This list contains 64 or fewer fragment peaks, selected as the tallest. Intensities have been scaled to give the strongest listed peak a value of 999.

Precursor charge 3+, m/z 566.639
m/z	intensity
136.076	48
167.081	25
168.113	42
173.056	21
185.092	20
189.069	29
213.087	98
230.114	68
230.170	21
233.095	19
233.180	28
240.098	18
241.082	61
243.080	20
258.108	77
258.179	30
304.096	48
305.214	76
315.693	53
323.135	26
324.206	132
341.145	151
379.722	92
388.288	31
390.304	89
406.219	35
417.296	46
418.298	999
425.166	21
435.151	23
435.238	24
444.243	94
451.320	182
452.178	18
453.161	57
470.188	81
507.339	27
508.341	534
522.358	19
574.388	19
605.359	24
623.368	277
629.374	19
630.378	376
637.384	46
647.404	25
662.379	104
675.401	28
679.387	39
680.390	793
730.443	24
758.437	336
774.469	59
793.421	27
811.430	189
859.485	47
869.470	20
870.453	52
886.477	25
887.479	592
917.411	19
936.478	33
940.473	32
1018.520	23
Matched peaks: 451.320 y1 +K[+304.2071], 508.341 y2 +G, 623.368 y3 +D, 680.390 y4 +G, 811.430 y5 +M, 406.219 y5^2+, 940.473 y6 +E, 418.298 b1 +[+304.2071]-L, 630.378 b3 +PD, 758.437 b4 +Q, 887.479 b5 +E, 1018.520 b6 +M, 605.359 y3-18, 662.379 y4-18, 793.421 y5-18, 869.470 b5-18, 870.453 b5-17, 390.304 a1, 730.443 a4, 859.485 a5, 173.056 internal GD, 185.092 internal PD-28, 189.069 internal MG, 213.087 internal PD, 230.114 internal QE-28, 240.098 internal QE-18, 258.108 internal QE, 304.096 internal MGD, 341.145 internal PDQ, 470.188 internal PDQE, 305.214 tag ion
Candidate sequences:
- [+304.2071]-LPDQEMGDGK[+304.2071] [99%]
Modifications: a TMTpro tag on the N-terminus and a TMTpro tag on K10
Elemental formula: C60[13C]14H122N14[15N]4O24S
Calculated mass: 1696.8951 Da
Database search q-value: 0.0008
Protein match: Brefeldin A-inhibited guanine nucleotide-exchange protein 2 (Arfgef2, A2A5R2)
Protein's organism: Mus musculus
Neutral mass: 1696.895 Da
Order not shown by the fragments: P2-D3

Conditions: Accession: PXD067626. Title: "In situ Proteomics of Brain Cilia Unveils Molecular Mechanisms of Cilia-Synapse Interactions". Organism(s): Mus musculus. The sample: extract: streptavidin-enriched biotinylated proteins; fraction: fraction 3. enzyme=trypsin. MS/MS fragmentation: HCD.